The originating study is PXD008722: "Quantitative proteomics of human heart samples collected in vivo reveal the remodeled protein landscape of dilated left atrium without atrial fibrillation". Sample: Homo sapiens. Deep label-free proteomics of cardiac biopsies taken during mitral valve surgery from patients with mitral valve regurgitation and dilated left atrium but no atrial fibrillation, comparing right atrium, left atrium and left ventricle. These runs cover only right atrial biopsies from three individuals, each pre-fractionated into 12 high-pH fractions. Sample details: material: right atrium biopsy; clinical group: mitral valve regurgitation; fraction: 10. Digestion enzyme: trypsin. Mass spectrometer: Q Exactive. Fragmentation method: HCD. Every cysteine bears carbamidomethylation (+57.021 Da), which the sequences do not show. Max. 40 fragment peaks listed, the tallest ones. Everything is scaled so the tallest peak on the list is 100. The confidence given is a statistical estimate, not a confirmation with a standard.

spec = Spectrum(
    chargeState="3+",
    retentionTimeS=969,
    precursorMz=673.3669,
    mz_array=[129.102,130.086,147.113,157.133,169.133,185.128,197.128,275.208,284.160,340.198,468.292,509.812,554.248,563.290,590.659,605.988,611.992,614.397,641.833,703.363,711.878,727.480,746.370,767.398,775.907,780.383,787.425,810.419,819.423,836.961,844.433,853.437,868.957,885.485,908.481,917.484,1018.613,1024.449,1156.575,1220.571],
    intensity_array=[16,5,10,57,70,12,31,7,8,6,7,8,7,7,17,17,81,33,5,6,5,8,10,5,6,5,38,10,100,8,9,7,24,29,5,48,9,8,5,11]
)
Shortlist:
  AIPVSQQM(ox)EGPHLPNKKK - 99%
Molecular formula: C88H148N26O26S | Precursor mass error: +0.5 ppm | Share of listed intensity explained: 86% | Protein: Calpastatin (CAST, P20810) | Protein positions: 8-25 | Taxon: Homo sapiens | Residues whose order the peaks leave open: A1-I2, Q7-E9, G10-H12, P14-K16
Matched peaks: {"y1-H2O": 129.102, "y1-NH3": 130.086, "y1": 147.113, "a2": 157.133, "int(PV-CO)": 169.133, "b2": 185.128, "int(PV)": 197.128, "y2": 275.208, "int(PVS)": 284.160, "int(PNK)": 340.198, "int(PNKK)": 468.292, "y9^2": 509.812, "y16^3": 611.992, "y5": 614.397, "y12-NH3^2": 703.363, "y12^2": 711.878, "y6": 727.480, "y13-NH3^2": 767.398, "y13^2": 775.907, "y14-CH4SO^2": 787.425, "y14-H2O^2": 810.419, "y14^2": 819.423, "y15-CH4SO^2": 836.961, "y15^2": 868.957, "y16-CH4SO^2": 885.485, "y16-H2O^2": 908.481, "y16^2": 917.484, "y9": 1018.613}